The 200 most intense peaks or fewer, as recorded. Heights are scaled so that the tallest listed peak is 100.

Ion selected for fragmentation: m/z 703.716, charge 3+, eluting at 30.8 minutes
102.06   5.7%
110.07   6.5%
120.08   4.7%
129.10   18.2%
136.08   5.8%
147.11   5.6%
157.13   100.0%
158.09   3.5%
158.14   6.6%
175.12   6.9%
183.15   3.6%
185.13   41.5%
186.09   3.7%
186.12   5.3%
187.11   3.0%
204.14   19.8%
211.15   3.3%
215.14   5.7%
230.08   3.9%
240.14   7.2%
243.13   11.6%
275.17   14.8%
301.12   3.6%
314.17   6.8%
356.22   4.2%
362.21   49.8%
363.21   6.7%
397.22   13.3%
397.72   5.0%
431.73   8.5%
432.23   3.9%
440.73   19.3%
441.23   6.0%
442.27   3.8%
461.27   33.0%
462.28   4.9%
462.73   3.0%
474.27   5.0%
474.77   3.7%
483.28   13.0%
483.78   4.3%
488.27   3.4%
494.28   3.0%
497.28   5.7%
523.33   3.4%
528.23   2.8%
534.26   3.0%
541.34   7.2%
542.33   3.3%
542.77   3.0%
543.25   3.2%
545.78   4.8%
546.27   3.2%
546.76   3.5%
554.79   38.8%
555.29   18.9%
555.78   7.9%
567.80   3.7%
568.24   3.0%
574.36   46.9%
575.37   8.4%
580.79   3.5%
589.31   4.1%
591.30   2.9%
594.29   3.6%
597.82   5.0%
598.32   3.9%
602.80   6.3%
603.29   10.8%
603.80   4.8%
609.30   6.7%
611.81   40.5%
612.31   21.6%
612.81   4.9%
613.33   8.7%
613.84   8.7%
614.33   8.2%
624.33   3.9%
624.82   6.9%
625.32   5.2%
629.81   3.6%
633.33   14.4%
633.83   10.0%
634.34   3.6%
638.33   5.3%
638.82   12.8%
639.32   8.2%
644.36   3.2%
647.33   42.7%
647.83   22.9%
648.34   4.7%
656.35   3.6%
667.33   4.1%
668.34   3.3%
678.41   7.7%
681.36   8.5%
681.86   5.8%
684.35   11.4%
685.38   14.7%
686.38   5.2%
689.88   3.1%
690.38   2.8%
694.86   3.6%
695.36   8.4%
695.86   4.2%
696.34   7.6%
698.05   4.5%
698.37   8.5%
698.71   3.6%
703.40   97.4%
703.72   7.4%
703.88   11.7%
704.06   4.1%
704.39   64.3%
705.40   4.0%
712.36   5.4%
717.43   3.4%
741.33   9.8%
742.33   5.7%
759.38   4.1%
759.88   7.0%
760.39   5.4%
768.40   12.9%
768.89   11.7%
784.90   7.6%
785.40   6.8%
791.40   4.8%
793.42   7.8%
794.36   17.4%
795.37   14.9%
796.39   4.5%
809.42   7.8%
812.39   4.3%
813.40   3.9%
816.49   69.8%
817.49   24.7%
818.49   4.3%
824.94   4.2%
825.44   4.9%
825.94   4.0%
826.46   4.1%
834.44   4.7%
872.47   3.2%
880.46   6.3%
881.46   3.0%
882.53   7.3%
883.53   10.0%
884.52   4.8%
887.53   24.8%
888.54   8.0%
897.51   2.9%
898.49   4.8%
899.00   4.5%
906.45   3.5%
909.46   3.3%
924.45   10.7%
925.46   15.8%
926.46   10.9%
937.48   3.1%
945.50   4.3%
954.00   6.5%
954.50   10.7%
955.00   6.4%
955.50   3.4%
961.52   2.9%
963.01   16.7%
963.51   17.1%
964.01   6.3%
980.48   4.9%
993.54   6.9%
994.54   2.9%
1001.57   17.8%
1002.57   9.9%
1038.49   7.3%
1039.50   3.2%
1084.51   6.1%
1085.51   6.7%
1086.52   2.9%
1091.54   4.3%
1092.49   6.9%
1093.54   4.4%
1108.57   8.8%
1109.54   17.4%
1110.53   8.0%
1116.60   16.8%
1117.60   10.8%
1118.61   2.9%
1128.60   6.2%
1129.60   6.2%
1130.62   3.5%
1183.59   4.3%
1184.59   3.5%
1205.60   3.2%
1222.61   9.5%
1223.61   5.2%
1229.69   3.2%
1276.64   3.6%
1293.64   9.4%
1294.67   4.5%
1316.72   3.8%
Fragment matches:
147.11	y1
204.14	y2
275.17	y3
362.21	y4
461.27	y5
574.36	y6
816.49	y8
887.53	y9
1001.57	y10
1116.60	y11
1229.69	y12
1316.72	y13
784.90	y15²⁺
834.44	y16²⁺
898.49	y17²⁺
963.01	y18²⁺
185.13	b2
314.17	b3
442.27	b4
541.34	b5
793.42	b7
397.22	b7²⁺
880.46	b8
440.73	b8²⁺
993.54	b9
497.28	b9²⁺
1108.57	b10
554.79	b10²⁺
1222.61	b11
611.81	b11²⁺
1293.64	b12
647.33	b12²⁺
768.40	b14²⁺
129.10	y1-H2O
186.12	y2-H2O
187.11	y2-NH3
954.00	y18-H2O²⁺
954.50	y18-NH3²⁺
523.33	b5-H2O
431.73	b8-H2O²⁺
488.27	b9-H2O²⁺
1091.54	b10-NH3
545.78	b10-H2O²⁺
546.27	b10-NH3²⁺
602.80	b11-H2O²⁺
603.29	b11-NH3²⁺
638.33	b12-H2O²⁺
638.82	b12-NH3²⁺
694.86	b13-H2O²⁺
695.36	b13-NH3²⁺
759.38	b14-H2O²⁺
759.88	b14-NH3²⁺
157.13	a2
703.72	precursor³⁺
158.09	NA-CO internal
186.09	NA internal
215.14	IE-CO internal
230.08	DN internal
243.13	IE internal
301.12	DNA internal
356.22	LEL internal
494.28	EKVH internal
102.06	imm E
110.07	imm H
158.14	a2 13C
363.21	y4 13C
397.72	b7²⁺ 13C
441.23	b8²⁺ 13C
462.28	y5 13C
555.29	b10²⁺ 13C
575.37	y6 13C
603.80	b11-NH3²⁺ 13C
612.31	b11²⁺ 13C
612.81	b11²⁺ 13C2
639.32	b12-NH3²⁺ 13C
647.83	b12²⁺ 13C
695.86	b13-NH3²⁺ 13C
704.06	precursor³⁺ 13C
760.39	b14-NH3²⁺ 13C
768.89	b14²⁺ 13C
785.40	y15²⁺ 13C
817.49	y8 13C
818.49	y8 13C2
881.46	b8 13C
899.00	y17²⁺ 13C
955.00	y18-NH3²⁺ 13C
955.50	y18-NH3²⁺ 13C2
963.51	y18²⁺ 13C
964.01	y18²⁺ 13C2
994.54	b9 13C
1002.57	y10 13C
1117.60	y11 13C
1118.61	y11 13C2
1223.61	b11 13C
Best match: AIEKVHDSLDNALELVSAGK, 99%
Modified residues: none
Molecular formula: C91H153N25O32
Theoretical neutral mass: 2108.1113 Da
Explained intensity: 60%
Cleavages seen: 16 of 19
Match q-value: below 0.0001
Taxon: Nitratidesulfovibrio vulgaris
Precursor neutral mass: 2108.126 Da
Residues whose order the peaks leave open: A1-I2, H6-D7, L13-E14

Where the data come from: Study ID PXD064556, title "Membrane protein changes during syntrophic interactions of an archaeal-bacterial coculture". Species listed for the study: Nitratidesulfovibrio vulgaris str. Hildenborough and Methanococcus maripaludis S2. Experimental condition: material: whole cells; medium: CCMA medium, anaerobic, 37 °C; time: stationary phase. Protease: trypsin. The instrument was Orbitrap Exploris 480, and the fragmentation method was HCD.